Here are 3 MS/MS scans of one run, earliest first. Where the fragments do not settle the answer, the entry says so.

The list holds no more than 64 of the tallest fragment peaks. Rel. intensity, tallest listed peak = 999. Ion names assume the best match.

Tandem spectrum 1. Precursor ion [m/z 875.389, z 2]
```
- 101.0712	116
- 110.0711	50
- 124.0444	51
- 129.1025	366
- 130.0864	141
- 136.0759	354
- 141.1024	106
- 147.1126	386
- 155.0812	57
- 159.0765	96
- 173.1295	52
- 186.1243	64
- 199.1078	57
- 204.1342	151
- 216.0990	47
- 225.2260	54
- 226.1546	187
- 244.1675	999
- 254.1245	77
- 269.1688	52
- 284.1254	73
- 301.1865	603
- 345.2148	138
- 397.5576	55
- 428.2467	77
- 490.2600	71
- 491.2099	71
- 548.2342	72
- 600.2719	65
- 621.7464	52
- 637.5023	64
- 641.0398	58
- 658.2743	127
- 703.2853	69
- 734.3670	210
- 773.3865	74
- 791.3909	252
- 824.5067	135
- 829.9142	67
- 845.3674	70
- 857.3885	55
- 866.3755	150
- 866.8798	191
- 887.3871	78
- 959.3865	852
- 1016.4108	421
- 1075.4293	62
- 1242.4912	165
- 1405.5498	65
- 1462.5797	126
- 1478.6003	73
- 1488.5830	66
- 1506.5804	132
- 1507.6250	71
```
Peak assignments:
y1 +K: 147.1126
y2 +P: 244.1675
y3 +T: 345.2148
y6 +PE(cam)Y: 791.3909
b5: 658.2743
b7 +WD: 959.3865
b9 +PE(cam): 1242.4912
b9++: 621.7464
b10 +Y: 1405.5498
b10++: 703.2853
y1-H2O: 129.1025
y1-NH3: 130.0864
y2-H2O: 226.1546
y4-H2O: 490.2600
y6-H2O: 773.3865
y11-NH3: 1462.5797
b2-NH3: 254.1245
b11-H2O: 1488.5830
parent-H2O++: 866.3755
parent-NH3++: 866.8798
int(TP): 199.1078
int(PE(cam)): 284.1254
int(PE(cam)YT): 548.2342
imm Y: 136.0759
Assignment: NREEEWDPE(cam)YTPK
Confidence: medium

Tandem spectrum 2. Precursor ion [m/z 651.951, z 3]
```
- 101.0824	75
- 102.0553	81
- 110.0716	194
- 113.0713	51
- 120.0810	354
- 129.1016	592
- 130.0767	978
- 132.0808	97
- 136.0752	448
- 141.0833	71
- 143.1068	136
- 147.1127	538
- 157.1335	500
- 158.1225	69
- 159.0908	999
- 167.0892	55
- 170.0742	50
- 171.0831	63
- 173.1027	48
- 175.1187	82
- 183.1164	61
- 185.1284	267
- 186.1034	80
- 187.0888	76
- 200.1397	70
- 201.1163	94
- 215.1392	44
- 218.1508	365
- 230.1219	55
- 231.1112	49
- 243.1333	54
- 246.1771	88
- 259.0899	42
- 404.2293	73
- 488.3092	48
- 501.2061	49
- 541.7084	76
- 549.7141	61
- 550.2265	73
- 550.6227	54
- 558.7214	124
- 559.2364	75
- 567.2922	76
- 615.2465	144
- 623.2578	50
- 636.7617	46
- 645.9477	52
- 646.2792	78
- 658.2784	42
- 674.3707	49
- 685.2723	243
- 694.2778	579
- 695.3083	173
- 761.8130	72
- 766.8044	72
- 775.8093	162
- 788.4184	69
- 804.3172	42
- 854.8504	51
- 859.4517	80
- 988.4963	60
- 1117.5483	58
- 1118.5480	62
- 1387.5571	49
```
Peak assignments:
y1 +K: 147.1127
y2 +A: 218.1508
y3 +W: 404.2293
y4 +Y: 567.2922
b5: 615.2465
b8++ +DRD: 501.2061
b9++ +D: 558.7214
b11++ +GV: 636.7617
b12 +D: 1387.5571
b12++: 694.2778
b13++ +Y: 775.8093
y1-H2O: 129.1016
y2-H2O: 200.1397
b9-H2O++: 549.7141
b12-H2O++: 685.2723
b13-H2O++: 766.8044
parent-H2O+++: 645.9477
parent-NH3+++: 646.2792
imm H: 110.0716
imm F: 120.0810
imm Y: 136.0752
imm W: 159.0908
Assignment: (cam)-GTFHDDRDDGVDYWAK
Confidence: very low
Also possible: GTFH(cam)DDRDDGVDYWAK [very low]
The fragments leave the site open.

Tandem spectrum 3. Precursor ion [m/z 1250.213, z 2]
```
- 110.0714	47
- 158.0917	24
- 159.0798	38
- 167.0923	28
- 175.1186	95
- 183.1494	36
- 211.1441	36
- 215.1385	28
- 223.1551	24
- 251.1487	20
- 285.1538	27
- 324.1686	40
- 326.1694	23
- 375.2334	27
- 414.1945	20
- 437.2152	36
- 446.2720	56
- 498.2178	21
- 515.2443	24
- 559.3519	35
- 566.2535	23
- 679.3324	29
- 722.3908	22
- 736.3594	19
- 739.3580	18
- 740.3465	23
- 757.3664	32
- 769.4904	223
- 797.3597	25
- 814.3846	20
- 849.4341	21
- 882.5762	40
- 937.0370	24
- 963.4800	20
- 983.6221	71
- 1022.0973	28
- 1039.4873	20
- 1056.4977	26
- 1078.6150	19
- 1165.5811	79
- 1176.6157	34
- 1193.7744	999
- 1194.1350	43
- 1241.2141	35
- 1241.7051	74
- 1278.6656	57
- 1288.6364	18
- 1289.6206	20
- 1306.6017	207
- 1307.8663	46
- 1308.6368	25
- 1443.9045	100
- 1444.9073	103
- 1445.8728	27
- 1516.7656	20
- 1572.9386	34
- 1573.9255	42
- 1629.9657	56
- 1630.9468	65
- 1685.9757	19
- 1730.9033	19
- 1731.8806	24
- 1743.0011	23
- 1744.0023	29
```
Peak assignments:
y1 +R: 175.1186
y3 +SL: 375.2334
y4 +A: 446.2720
y5 +I: 559.3519
y7 +PI: 769.4904
y8 +L: 882.5762
y9 +T: 983.6221
y13: 1443.9045
y14 +E(cam): 1629.9657
y19++: 1078.6150
b2 +IT: 215.1385
b5 +ENG: 515.2443
b7 +LE: 757.3664
y1-NH3: 158.0917
b3-H2O: 326.1694
b5-NH3: 498.2178
b7-H2O: 739.3580
b7-NH3: 740.3465
b9-NH3: 1039.4873
b11-H2O: 1288.6364
b11-NH3: 1289.6206
parent-H2O++: 1241.2141
parent-NH3++: 1241.7051
int(IP-CO): 183.1494
int(IP): 211.1441
int(HI-CO): 223.1551
int(HI): 251.1487
int(NGL): 285.1538
int(ENGL): 414.1945
int(IE(cam)H): 437.2152
int(EIE(cam)H): 566.2535
imm H: 110.0714
y13 M+1: 1444.9073
Assignment: ITENGLEIE(cam)HIPITLPIIASLR
Confidence: medium

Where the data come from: Sample from Homo sapiens. RIPA/IP buffer lysis, anti-Flag M2 magnetic bead pull-down, 3xFlag peptide elution, reduction, alkylation, trypsin digestion, C18 desalting; LC-MS/MS on Q Exactive. Sample conditions: strain: U2OS; material: cells; genotype: stable expression of 3xFlag-tagged C3orf33; treatment: anti-Flag affinity purification; medium: DMEM high glucose with 10% FBS; extract: anti-Flag bead eluate (3xFlag peptide competition). Peptides were produced with trypsin as the protease. MS used: Q Exactive.